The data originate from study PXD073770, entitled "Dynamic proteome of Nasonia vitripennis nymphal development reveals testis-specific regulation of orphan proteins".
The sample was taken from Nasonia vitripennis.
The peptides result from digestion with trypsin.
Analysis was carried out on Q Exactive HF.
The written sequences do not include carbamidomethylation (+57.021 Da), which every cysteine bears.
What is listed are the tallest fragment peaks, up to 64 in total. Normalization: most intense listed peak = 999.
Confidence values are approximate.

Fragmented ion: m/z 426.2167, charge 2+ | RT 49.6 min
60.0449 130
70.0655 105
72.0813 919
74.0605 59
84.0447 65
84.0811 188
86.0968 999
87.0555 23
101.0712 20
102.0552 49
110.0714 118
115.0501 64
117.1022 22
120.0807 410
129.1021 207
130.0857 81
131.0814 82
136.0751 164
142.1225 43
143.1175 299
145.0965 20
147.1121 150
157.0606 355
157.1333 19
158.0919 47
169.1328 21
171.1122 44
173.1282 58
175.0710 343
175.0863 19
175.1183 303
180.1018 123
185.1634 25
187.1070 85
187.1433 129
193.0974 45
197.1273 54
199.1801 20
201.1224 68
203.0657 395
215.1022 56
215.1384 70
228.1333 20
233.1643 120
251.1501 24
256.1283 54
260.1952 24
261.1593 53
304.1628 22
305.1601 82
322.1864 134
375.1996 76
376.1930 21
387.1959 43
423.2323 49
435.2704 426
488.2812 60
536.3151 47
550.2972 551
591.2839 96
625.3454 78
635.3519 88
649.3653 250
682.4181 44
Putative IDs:
#1 SDVDLFR - very strong, 99%
Chemical formula: C37H58N10O13
Cleavages seen: 5 of 6
From protein: GMP reductase (100119268, A0A7M7LJ88)
Location: 28-34
Organism: Nasonia vitripennis
Assigned peaks:
a1: 60.04
imm V: 72.08
imm L/I: 86.10
imm F: 120.08
y1-NH3: 158.09
a2: 175.07
y1: 175.12
int(DV-CO): 187.11
b2: 203.07
int(DV): 215.10
int(LF-CO): 233.16
int(LF): 261.16
y2-NH3: 305.16
y2: 322.19
y3: 435.27
y4: 550.30
y5: 649.37